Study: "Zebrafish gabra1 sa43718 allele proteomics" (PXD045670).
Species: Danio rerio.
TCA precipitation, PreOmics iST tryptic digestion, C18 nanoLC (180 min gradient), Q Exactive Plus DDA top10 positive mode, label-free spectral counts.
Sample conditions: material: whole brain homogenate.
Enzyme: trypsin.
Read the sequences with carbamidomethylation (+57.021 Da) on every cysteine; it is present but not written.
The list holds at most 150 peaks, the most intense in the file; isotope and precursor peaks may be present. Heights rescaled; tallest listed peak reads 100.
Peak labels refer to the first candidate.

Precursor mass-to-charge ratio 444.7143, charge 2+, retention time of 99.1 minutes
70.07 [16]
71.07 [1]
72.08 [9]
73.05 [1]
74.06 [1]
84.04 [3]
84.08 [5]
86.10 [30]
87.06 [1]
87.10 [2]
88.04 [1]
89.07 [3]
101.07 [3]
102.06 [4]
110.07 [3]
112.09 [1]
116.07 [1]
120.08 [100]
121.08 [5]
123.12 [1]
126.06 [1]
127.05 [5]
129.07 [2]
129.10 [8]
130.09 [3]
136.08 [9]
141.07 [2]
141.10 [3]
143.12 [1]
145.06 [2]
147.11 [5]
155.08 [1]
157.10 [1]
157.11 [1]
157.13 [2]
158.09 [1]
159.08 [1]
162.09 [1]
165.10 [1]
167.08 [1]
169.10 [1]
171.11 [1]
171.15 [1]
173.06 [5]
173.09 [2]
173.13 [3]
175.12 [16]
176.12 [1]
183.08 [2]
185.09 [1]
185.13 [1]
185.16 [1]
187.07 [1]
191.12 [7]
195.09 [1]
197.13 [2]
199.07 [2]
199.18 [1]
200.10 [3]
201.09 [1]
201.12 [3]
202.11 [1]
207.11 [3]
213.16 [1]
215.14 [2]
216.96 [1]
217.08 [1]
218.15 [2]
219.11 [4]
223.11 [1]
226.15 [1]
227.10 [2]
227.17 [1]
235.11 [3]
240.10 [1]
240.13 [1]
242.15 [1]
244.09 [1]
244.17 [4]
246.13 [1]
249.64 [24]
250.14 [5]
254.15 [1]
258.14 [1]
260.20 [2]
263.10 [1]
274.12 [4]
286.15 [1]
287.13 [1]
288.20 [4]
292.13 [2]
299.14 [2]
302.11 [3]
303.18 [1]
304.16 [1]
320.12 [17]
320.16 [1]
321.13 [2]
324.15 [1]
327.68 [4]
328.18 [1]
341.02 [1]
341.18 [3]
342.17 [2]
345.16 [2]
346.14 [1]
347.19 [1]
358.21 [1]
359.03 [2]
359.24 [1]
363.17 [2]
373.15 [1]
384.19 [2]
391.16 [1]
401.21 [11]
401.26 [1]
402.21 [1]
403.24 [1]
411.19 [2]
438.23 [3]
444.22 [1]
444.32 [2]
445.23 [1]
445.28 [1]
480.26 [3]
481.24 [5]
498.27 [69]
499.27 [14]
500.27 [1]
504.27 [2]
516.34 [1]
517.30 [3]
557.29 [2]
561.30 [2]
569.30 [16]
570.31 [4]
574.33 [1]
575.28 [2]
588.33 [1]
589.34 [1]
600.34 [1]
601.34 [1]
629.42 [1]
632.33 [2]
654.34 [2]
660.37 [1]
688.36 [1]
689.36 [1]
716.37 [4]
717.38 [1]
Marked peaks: 175.12 y1; 304.16 y2; 401.21 y3; 498.27 y4; 249.64 y4++; 569.30 y5; 716.37 y6; 173.06 b2; 320.12 b3; 391.16 b4; 157.11 y1-H2O; 158.09 y1-NH3; 286.15 y2-H2O; 287.13 y2-NH3; 384.19 y3-NH3; 480.26 y4-H2O; 481.24 y4-NH3; 302.11 b3-H2O; 373.15 b4-H2O; 145.06 a2; 292.13 a3; 363.17 a4; 141.10 int AP-CO; 169.10 int AP; 191.12 int FA-CO; 219.11 int FA; 227.10 int PE; 235.11 int DF-CO; 263.10 int DF; 324.15 int PPE; 70.07 imm P; 84.04 imm E-H2O; 88.04 imm D; 102.06 imm E; 112.09 imm R-NH3; 120.08 imm F; 71.07 imm P isotope; 121.08 imm F isotope; 176.12 y1 isotope; 250.14 y4++ isotope; 321.13 b3 isotope; 402.21 y3 isotope; 499.27 y4 isotope; 500.27 y4 2nd isotope; 570.31 y5 isotope
Sequences that fit:
#1 GDFAPPER (confidence 99%)
Modifications: none; Calculated monoisotopic mass: 887.4137 Da; Precursor mass error: +0.4 ppm; Matched intensity: 62%; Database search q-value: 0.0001; Protein: Heterogeneous nuclear ribonucleoprotein M (hnrnpm, F1R2E0); Location: 315-322; Taxon: Danio rerio; Neutral mass: 887.414 Da